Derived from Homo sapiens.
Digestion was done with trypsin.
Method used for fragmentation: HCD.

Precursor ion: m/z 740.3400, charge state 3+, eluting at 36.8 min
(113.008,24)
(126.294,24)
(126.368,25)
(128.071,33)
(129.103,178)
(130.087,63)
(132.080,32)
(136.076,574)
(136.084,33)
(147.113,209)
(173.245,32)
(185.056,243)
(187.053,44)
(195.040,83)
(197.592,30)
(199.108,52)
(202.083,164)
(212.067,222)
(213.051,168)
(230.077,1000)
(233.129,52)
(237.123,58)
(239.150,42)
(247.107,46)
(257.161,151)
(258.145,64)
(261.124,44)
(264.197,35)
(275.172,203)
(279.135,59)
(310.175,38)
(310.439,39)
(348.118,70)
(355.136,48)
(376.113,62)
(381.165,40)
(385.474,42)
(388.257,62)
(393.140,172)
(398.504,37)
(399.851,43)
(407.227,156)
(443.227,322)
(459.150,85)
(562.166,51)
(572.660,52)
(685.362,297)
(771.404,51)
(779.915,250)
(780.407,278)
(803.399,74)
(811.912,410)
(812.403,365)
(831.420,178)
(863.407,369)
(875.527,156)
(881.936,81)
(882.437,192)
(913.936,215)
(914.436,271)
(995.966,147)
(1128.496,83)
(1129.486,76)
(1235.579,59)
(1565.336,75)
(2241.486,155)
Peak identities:
147.11  y1 +K
275.17  y2 +Q
388.26  y3 +L
863.41  y14(2+)
913.94  y15(2+) +T
230.08  b2 +DN
393.14  b3 +Y
129.10  y1-H2O
130.09  y1-NH3
257.16  y2-H2O
258.15  y2-NH3
212.07  b2-H2O
213.05  b2-NH3
376.11  b3-NH3
202.08  a2
136.08  imm. Y
914.44  y15(2+) M+1
ID: DNYTC[Carbamidomethyl]PTEEEYKAMVLQK (confidence 0.90)
Chemical formula: C95H147N23O34S2
Calculated monoisotopic mass: 2217.9922 Da
Bond coverage: 6 of 17
Protein match: Geranylgeranyl pyrophosphate synthase (GGPS1, O95749)
Order taken from the database: D1-N2, C5-V15